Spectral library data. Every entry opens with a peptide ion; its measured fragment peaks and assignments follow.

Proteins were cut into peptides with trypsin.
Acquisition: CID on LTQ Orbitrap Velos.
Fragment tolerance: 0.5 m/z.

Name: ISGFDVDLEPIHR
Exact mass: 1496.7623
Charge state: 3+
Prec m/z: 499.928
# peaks
#1 173.10[22] = a2
#2 175.17[11] = y1
#3 201.07[42] = b2
#4 261.76[28] = y4^2+
#5 312.25[12] = y2
#6 382.84[45] = y6^2+
#7 440.35[19]
#8 472.40[20]
#9 482.29[24]
#10 483.25[13]
#11 488.06[13]
#12 488.90[13]
#13 489.97[33] = y8^2+
#14 491.00[13]
#15 522.38[101] = y4
#16 523.32[17] = y4 isotope
#17 547.29[23] = y9^2+
#18 547.94[19]
#19 619.17[15]
#20 620.97[61] = y10^2+
#21 640.38[11]
#22 649.55[999] = y11^2+
#23 650.44[45]
#24 651.39[21]
#25 684.04[82] = y12-18^2+
#26 689.05[18]
#27 693.07[928] = y12^2+
#28 693.86[48]
#29 698.06[115]
#30 734.39[27] = b7
#31 879.59[11]
$$$$
Match confidence: firm